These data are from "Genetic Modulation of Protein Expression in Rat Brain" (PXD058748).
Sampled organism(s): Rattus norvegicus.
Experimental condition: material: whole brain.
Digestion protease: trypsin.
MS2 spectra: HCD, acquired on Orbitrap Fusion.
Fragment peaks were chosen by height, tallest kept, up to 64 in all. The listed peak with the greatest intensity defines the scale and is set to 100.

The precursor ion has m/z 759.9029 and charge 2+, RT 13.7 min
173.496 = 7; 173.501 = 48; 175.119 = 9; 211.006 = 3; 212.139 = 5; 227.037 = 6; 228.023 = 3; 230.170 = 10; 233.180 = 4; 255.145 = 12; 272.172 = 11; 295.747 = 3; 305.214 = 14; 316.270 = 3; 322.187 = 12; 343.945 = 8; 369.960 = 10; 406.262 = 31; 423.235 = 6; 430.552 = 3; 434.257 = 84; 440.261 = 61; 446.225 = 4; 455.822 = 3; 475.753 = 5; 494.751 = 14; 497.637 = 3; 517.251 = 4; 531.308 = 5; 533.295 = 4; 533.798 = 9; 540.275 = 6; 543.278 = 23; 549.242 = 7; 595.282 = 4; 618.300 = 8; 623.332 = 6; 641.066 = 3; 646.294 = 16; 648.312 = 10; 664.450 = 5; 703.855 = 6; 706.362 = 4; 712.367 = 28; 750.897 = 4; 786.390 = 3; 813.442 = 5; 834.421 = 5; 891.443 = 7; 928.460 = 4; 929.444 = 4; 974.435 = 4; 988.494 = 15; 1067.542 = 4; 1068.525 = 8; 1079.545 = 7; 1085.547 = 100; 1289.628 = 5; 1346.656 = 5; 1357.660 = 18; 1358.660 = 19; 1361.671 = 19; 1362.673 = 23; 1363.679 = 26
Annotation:
ion	m/z
y11	1085.547
b1	434.257
y4	440.261
a1	406.262
y11(2+)	543.278
y10	988.494
whole tag	305.214
y10(2+)	494.751
y2-NH3	255.145
y2	272.172
y1	175.119
y11-NH3	1068.525
y9	891.443
b8	1079.545
int. PGGAHE	549.242
b8(2+)	540.275
y4-NH3	423.235
b7(2+)	475.753
b6	813.442
y8	834.421
b2	531.308
y11-H2O	1067.542
y9(2+)	446.225
y6	706.362
int. PPGGAH	517.251
precursor-H2O(2+)	750.897
Interpretation: (tmtpro)-EPPGGAHEPAPR
Match confidence: 99%
PTMs: a TMTpro tag on the N-terminus; Molecular formula: C60[13C]7H104N18[15N]2O20; Explained intensity: 56%; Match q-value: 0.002; Protein: Voltage-dependent P/Q-type calcium channel subunit alpha (Cacna1a, A0A0G2JXK1); Residues the ladder does not order: G5-A6, P9-A10